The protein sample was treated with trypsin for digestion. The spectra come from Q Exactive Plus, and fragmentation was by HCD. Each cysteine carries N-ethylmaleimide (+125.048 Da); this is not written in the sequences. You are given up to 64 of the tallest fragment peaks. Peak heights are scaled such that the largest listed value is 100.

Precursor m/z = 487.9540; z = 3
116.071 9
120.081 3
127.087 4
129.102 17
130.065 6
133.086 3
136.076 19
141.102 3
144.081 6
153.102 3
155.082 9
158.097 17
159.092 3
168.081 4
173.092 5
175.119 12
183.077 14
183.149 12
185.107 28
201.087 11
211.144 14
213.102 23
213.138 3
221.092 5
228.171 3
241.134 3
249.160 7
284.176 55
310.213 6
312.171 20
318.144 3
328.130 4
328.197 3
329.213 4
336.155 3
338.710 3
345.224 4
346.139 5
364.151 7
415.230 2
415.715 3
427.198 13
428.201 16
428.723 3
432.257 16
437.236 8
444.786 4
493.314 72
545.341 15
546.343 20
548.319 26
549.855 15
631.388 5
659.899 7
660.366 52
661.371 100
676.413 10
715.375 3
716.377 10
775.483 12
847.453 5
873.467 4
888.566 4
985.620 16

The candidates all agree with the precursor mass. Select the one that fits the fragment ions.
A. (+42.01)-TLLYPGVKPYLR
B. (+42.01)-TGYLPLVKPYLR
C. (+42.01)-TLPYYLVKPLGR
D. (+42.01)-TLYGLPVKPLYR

B fits best. Matches (b and y ions) = 6 for A, 14 for B, 3 for C and 8 for D.

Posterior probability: 0.85
Fragment ions: 116.071 is a1; 136.076 is immonium Y; 173.092 is a2; 175.119 is y1; 183.077 is b2-H2O; 201.087 is b2; 310.213 is internal PLV; 336.155 is a3; 338.710 is y5²⁺; 346.139 is b3-H2O; 364.151 is b3; 444.786 is y7²⁺; 493.314 is y8²⁺; 548.319 is y4; 549.855 is y9²⁺; 631.388 is y10²⁺; 659.899 is y11²⁺; 676.413 is y5; 775.483 is y6; 888.566 is y7; 985.620 is y8